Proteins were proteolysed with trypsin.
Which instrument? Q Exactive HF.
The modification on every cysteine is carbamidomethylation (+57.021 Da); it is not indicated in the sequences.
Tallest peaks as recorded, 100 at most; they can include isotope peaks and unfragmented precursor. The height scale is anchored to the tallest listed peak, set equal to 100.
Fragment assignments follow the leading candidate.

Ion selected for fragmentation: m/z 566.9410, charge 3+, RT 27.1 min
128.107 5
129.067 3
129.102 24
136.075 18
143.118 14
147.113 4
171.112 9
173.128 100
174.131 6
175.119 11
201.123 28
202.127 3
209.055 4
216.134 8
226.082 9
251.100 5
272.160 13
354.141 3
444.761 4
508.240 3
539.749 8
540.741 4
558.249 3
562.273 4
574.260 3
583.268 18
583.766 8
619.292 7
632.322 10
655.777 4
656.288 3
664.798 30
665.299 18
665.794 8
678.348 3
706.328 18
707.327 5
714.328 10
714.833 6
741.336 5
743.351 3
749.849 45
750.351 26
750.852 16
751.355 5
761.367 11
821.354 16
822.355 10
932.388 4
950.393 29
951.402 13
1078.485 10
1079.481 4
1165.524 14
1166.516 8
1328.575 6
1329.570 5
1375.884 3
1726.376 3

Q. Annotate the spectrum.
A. {"175.119": "y1 +R", "562.273": "y4 +SYH", "619.292": "y5 +G", "706.328": "y6 +S", "821.354": "y7 +D", "950.393": "y8 +E", "1078.485": "y9 +K", "539.749": "y9^2+", "1165.524": "y10 +S", "583.268": "y10^2+", "1328.575": "y11 +Y", "664.798": "y11^2+", "714.328": "y12^2+ +V", "749.849": "y13^2+ +A", "201.123": "b2 +TV", "272.160": "b3 +A", "932.388": "y8-H2O", "574.260": "y10-H2O^2+", "656.288": "y11-NH3^2+", "741.336": "y13-NH3^2+", "173.128": "a2", "143.118": "int. VA-CO", "171.112": "int. VA", "216.134": "int. SK", "251.100": "int. YS", "508.240": "int. YSKE", "136.075": "Imm-Y", "174.131": "a2 iso1", "202.127": "b2 iso1", "583.766": "y10^2+ iso1", "665.299": "y11^2+ iso1", "707.327": "y6 iso1", "714.833": "y12^2+ iso1", "750.351": "y13^2+ iso1", "750.852": "y13^2+ iso2", "751.355": "y13^2+ iso3", "822.355": "y7 iso1", "951.402": "y8 iso1", "1079.481": "y9 iso1", "1329.570": "y11 iso1"}

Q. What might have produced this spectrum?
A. TVAVYSKEDSGSYHR
Reliability: firm